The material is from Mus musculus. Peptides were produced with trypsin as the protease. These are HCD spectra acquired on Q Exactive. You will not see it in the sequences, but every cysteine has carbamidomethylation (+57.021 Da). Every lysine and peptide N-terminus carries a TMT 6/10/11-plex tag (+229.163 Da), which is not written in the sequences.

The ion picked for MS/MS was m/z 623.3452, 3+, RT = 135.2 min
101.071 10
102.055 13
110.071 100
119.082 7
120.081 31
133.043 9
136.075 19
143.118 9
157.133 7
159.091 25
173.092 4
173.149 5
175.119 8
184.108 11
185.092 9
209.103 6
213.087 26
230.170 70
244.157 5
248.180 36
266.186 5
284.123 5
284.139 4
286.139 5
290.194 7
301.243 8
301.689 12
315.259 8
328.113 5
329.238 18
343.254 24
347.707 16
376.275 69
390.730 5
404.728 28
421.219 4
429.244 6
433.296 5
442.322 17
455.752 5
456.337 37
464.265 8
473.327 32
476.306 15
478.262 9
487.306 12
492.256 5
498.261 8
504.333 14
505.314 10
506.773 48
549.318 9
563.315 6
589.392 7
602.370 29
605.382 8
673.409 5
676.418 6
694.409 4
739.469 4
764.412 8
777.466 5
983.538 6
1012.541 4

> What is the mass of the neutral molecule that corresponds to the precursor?
Applying (m/z − 1.00728) × 3 yields 1867.014 Da.

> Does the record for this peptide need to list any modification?
No reportable modification.

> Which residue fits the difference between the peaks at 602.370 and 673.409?
For a gap of 71.039, the match is alanine (A), with residue mass 71.037.

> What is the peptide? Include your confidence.
LLPWEDPDAPEK (near certain)

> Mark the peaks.
  102.055 E immonium
  159.091 W immonium
  230.170 tag ion
  244.157 y2-H2O++
  284.123 internal PDA
  301.689 y3++
  315.259 a1+
  328.113 internal DPD
  343.254 b1+
  376.275 y1+
  456.337 b2+
  487.306 y2-H2O+
  505.314 y2+
  602.370 y3+
  673.409 y4+
  739.469 b4+
  983.538 b6+

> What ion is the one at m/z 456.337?
m/z 456.337 corresponds to b2+, i.e. the first 2 residues (LL), charge 1+.